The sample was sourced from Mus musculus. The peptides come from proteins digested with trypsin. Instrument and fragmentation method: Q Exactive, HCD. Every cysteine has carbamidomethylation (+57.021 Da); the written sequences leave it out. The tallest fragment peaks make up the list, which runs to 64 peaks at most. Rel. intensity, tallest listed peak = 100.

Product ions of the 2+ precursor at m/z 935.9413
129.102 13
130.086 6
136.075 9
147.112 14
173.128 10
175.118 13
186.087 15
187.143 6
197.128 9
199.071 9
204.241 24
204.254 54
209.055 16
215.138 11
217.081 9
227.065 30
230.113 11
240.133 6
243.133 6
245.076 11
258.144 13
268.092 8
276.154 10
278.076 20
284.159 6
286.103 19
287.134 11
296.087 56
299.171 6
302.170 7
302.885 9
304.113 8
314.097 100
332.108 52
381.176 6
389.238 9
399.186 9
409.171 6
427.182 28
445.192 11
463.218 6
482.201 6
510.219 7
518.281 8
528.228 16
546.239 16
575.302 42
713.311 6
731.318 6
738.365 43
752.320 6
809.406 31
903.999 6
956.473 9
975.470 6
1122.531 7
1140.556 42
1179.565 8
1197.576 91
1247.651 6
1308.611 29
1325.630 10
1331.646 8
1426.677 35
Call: (+42.01)-DSSITQGPSFAYGELEK - strong
Mods: acetylation on the N-terminus | Monoisotopic mass: 1869.8632 Da | Mass error: +2.6 ppm | Share of listed intensity explained: 71% | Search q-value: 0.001 | Protein match: Myosin-11 (Myh11, A0A338P6K2) | Position in protein: 207-223 | Measured neutral mass: 1869.868 Da
Matched peaks:
129.102 → y1-H2O
130.086 → y1-NH3
136.075 → imm. Y
147.112 → y1
186.087 → QG internal
187.143 → IT-CO internal
197.128 → IT-H2O internal
215.138 → IT internal
217.081 → a2
227.065 → b2-H2O
230.113 → TQ internal
243.133 → EL internal
245.076 → b2
258.144 → y2-H2O
276.154 → y2
284.159 → SIT-H2O internal
287.134 → TQG internal
302.170 → SIT internal
304.113 → a3
314.097 → b3-H2O
332.108 → b3
389.238 → y3
427.182 → b4-H2O
445.192 → b4
463.218 → YGEL internal
518.281 → y4
528.228 → b5-H2O
546.239 → b5
575.302 → y5
713.311 → b7-H2O
731.318 → b7
738.365 → y6
809.406 → y7
956.473 → y8
1140.556 → y10
1179.565 → y11-H2O
1197.576 → y11
1308.611 → y12-NH3
1325.630 → y12
1426.677 → y13